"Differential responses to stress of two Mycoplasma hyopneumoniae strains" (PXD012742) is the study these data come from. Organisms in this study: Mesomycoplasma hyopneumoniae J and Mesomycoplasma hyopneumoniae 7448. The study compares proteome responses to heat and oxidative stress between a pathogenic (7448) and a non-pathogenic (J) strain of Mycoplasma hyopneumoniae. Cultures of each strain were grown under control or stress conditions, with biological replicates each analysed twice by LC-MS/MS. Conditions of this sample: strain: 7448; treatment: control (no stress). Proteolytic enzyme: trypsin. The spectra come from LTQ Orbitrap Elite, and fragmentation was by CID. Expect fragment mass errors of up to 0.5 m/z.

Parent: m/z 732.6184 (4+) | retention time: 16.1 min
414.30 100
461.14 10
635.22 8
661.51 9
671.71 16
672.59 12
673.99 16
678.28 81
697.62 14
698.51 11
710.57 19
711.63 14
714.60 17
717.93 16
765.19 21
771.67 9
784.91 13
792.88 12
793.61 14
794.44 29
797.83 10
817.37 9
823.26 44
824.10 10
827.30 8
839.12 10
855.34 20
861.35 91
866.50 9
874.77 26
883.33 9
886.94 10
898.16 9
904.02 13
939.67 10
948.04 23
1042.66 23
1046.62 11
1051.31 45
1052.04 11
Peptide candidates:
1. AFKNSSDSPVFYQNGTKNDPLRQSAR, probable, 90%
Formula: C126H195N39O42
Theoretical neutral mass: 2926.4322 Da
Precursor error: +4.2 ppm
Matched intensity: 47%
Bonds covered: 8 of 25
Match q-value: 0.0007
Order taken from the database: A1-F2, N4-S6, D7-V10, Q13-N14, G15-D19, P20-R26
Matched peaks: 827.30 y7, 414.30 y7^2, 792.88 y14^2, 874.77 y15^2, 948.04 y16^2, 861.35 y23^3, 904.02 y24^3, 635.22 b6, 793.61 b14^2, 1051.31 b19^2, 461.14 y4 or b4, 823.26 y22^3 or b22^3